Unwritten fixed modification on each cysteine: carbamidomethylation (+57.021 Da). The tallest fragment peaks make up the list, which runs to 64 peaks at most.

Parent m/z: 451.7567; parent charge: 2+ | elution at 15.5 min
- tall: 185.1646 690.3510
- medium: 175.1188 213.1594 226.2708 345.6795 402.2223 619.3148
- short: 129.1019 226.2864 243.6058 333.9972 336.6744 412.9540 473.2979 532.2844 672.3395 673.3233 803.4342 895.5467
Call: VIASNKDR
Conf.: 99%
Error: +0.8 ppm
Intensity explained: 83%
Cleavages seen: 5 of 7
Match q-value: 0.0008
Source protein: Large ribosomal subunit protein eL22 (CHLRE_07g357850v5, A8JI94)
Observed mass: 901.499 Da
Order taken from the database: N5-D7
Annotated peaks:
y1: 175.1188
a2: 185.1646
b2: 213.1594
y6-18^2: 336.6744
y6^2: 345.6795
y7^2: 402.2223
y4: 532.2844
y5: 619.3148
y6-18: 672.3395
y6-17: 673.3233
y6: 690.3510
y7: 803.4342

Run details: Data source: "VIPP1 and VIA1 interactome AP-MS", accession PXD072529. Species in the dataset: Synechocystis sp. PCC 6803 and Chlamydomonas reinhardtii. Recorded for this sample: extract: co-immunoprecipitation eluate, in-gel trypsin digest. The sample was digested using trypsin. Fragmented by HCD.